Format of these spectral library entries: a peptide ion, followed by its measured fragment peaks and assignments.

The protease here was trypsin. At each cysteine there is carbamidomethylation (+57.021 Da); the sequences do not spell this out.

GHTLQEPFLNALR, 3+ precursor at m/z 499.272
101.0711(21) imm Q | 102.0551(19) imm E | 110.0713(31) imm H
120.0808(80) imm F | 129.1021(68) | 130.0861(24)
136.0755(48) | 147.1125(36) | 175.1186(60) y1
187.1436(21) | 195.0874(21) b2 | 196.1438(19)
197.1281(19) | 199.1801(85) | 201.1229(35)
217.0815(26) | 217.1332(33) | 227.1749(41)
235.1072(100) | 260.1963(21) | 288.2022(29) y2
296.1346(29) b3 | 359.2392(16) y3 | 391.2086(16) b4-H2O
444.2803(29) | 473.2818(70) y4 | 489.7590(36)
537.2764(25) b5 | 565.3156(20) | 586.3658(92) y5
607.3797(24) | 666.3184(45) b6 | 718.4120(20)
727.4441(70) | 733.4321(46) y6 | 735.4379(24)
754.3760(23) | 755.3777(47) | 771.4590(33)
830.4853(46) y7
Match confidence: 0.99

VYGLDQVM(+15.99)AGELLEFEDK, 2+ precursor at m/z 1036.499
120.0808(27) imm F | 129.1021(35) y1-H2O | 136.0755(55) imm Y
147.1125(22) y1 | 157.1335(17) | 159.0915(33)
175.1186(29) | 183.1490(15) | 185.1279(26)
215.1386(16) | 228.1338(21) int. QV | 235.1438(49) a2
244.0922(24) int. DQ | 262.1394(20) y2 | 263.1387(34) b2
286.1391(14) int. GLD | 320.1601(68) b3 | 327.2022(14)
343.1607(23) int. DQV | 360.1545(24) | 373.1719(16) y3-H2O
437.2754(18) | 449.2024(22) int. YGLD | 538.2495(51) y4
582.3036(27) | 664.3395(16) | 667.2918(26) y5
676.3280(19) b6 | 780.3737(28) y6 | 893.4605(17) y7
1075.5919(15) | 1079.5234(42) y9 | 1118.5623(14)
1166.5562(63) | 1173.5509(21) | 1297.5942(100) y11
1389.6809(26) | 1396.6682(31) y12 | 1524.7217(14) y13
1639.7434(21) y14
Match confidence: 0.99

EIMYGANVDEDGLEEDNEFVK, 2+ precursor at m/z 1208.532
104.0531(16) imm M | 129.1020(12) y1-H2O | 136.0754(45) imm Y
147.1124(30) y1 | 175.1189(20) | 200.1391(23)
215.1386(60) a2 | 228.1342(21) | 243.1082(13) int. GAN
243.1334(100) b2 | 267.1158(24) int. MY-CO | 295.1101(12) int. MY
303.3263(13) | 352.1326(15) int. MYG | 356.1630(38) b3-H2O
374.1730(51) b3 | 393.2486(23) y3 | 406.1712(21) int. YGAN
460.2179(15) | 491.2313(12) | 505.2398(11)
519.2260(17) b4-H2O | 576.2451(22) b5-H2O | 636.3342(36) y5
708.4037(11) | 751.3613(26) y6 | 860.3961(14) b8-H2O
880.4011(27) y7 | 934.4952(47) | 1009.4465(48) y8
1171.6061(29) | 1179.5515(62) y10 | 1235.6077(41)
1294.5831(30) y11 | 1405.6133(15) y12-H2O | 1423.6178(25) y12
1538.6462(77) y13 | 1637.7092(28) y14 | 1751.7574(27) y15
1879.8140(13) y17
Match confidence: 0.99

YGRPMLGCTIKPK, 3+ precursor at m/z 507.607
128.1070(11) | 129.1021(100) y1-H2O | 133.0428(28) imm C(cam)
136.0755(77) imm Y | 147.1127(18) y1 | 187.1439(12)
215.9484(9) | 223.6290(9) | 226.1546(36) y2-H2O
228.0976(11) | 244.1651(95) y2 | 265.1472(59)
289.1487(38) | 293.6990(9) y5^2 | 301.0962(9) int. GCT-H2O
303.1468(9) b5^2 | 319.1068(17) int. GCT | 345.6906(51)
354.2496(10) y3-H2O | 357.1582(10) | 372.2593(40) y3
373.7148(11) y6^2 | 377.1927(23) b3 | 388.1989(10) b7^2
414.1785(12) | 485.3437(23) y4 | 555.3057(8)
577.2894(31) a5 | 586.3912(42) y5 | 605.2848(92) b5
679.3767(25) y12^2 | 690.3743(29) a6 | 718.3687(27) b6
746.4206(19) y6 | 747.3940(13) a7 | 775.3905(63) b7
803.4421(35) y7 | 844.4070(11) | 1114.5924(11)
1121.5564(9)
Match confidence: 0.99